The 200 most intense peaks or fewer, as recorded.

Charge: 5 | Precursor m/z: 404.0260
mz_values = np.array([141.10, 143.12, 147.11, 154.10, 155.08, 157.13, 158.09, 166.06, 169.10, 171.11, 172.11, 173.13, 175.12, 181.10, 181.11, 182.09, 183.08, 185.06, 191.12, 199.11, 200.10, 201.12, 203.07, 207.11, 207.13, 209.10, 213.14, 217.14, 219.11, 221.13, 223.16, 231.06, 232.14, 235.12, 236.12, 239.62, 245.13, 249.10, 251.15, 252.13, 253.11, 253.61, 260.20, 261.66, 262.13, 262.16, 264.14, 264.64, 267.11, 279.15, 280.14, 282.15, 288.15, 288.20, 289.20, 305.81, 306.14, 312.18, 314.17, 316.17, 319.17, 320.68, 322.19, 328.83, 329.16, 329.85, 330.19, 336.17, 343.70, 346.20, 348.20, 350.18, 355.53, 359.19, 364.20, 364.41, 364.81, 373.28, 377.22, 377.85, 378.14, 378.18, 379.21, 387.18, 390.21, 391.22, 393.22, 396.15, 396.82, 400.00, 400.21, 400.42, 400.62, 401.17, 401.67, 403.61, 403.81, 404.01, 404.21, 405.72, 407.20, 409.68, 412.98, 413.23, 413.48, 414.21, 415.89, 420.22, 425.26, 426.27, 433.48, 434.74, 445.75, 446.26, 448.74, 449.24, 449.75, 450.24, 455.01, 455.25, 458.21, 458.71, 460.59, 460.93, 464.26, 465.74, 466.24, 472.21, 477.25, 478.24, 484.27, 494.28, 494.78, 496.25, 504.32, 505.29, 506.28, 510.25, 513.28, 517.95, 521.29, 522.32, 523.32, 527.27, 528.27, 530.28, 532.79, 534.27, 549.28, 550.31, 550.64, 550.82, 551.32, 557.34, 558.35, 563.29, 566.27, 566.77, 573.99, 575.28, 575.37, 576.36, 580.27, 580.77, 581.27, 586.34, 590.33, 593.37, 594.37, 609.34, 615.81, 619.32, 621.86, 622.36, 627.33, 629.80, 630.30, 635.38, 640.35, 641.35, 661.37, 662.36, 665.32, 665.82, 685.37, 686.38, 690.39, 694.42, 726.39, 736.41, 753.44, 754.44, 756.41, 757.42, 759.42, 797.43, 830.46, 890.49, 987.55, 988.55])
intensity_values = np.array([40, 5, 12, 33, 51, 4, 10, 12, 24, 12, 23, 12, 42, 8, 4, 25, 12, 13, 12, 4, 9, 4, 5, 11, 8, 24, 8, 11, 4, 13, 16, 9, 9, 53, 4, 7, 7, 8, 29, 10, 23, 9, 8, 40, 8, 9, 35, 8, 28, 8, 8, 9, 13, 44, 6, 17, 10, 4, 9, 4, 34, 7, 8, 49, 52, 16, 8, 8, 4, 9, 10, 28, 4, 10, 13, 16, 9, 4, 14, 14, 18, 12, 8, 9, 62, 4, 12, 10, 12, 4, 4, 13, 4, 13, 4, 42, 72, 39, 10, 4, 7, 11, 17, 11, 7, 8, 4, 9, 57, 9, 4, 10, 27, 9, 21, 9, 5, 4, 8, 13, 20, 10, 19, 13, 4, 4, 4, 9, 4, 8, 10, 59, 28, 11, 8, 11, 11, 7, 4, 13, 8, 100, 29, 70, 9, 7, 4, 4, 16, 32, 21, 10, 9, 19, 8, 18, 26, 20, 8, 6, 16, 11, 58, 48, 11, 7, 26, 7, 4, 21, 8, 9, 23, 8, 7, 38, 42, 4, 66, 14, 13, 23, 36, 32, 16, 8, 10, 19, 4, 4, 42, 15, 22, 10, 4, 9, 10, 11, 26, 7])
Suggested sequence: QAPAPTAHAALPHLLHASGR
ID confidence: 0.99
Modifications: none | Chemical formula: C89H142N30O24 | Calculated monoisotopic mass: 2015.0813 Da | Precursor error: +6.1 ppm | Cleavages seen: 18 of 19 | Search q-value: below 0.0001 | Protein: Fatty acid synthase (Fasn, P19096) | Organism: Mus musculus | Measured neutral mass: 2015.094 Da
Fragment annotation:
* 527.27 = y5
* 640.35 = y6
* 390.21 = y4
* 494.28 = y9++
* 175.12 = y1
* 753.44 = y7
* 264.14 = y5++
* 319.17 = y3
* 550.31 = y16+++
* 494.78 = y9++ M+1
* 350.18 = b4-H2O
* 445.75 = y8++
* 987.55 = y9
* 182.09 = b2-H2O
* 621.86 = y12++
* 172.11 = a2
* 550.64 = y16+++ M+1
* 460.59 = y13+++
* 329.85 = y9+++
* 549.28 = internal-PTAHAA
* 754.44 = y7 M+1
* 377.22 = y7++
* 641.35 = y6 M+1
* 400.42 = parent-H2O^5
* 460.93 = y13+++ M+1
* 517.95 = y15+++
* 183.08 = b2-NH3
* 393.22 = internal-HAAL
* 890.49 = y8
* 484.27 = y14+++
* 158.09 = y1-NH3
* 690.39 = y13++
* 550.82 = y10++
* 348.20 = internal-LPH
* 528.27 = y5 M+1
* 446.26 = y8++ M+1
* 200.10 = b2
* 232.14 = y2
* 619.32 = b7-H2O
* 414.21 = b9-H2O++
* 264.64 = y5++ M+1
* 478.24 = internal-PTAHA
* 573.99 = y17+++
* 622.36 = y12++ M+1
* 280.14 = internal-AHA
* 330.19 = y9+++ M+1
* 279.15 = b3-H2O
* 586.34 = y11++
* 988.55 = y9 M+1
* 510.25 = y5-NH3
* 320.68 = y6++
* 407.20 = internal-PTAH
* 391.22 = y4 M+1
* 400.62 = parent-NH3^5
* 736.41 = y7-NH3
Probably co-isolated: HEEHERPPFVAYPHLR (5+, m/z 403.61): b2 267.11, y2 288.20, b3 396.15, y3 425.26, y4 522.32, y6 756.41

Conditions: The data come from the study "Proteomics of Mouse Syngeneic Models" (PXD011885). Taxon: Mus musculus. Conditions of this sample: strain: EL4; tumor type: T cell lymphoma; extract: membrane-enriched fraction. The sample was digested using trypsin. Run on Q Exactive, fragmented with HCD.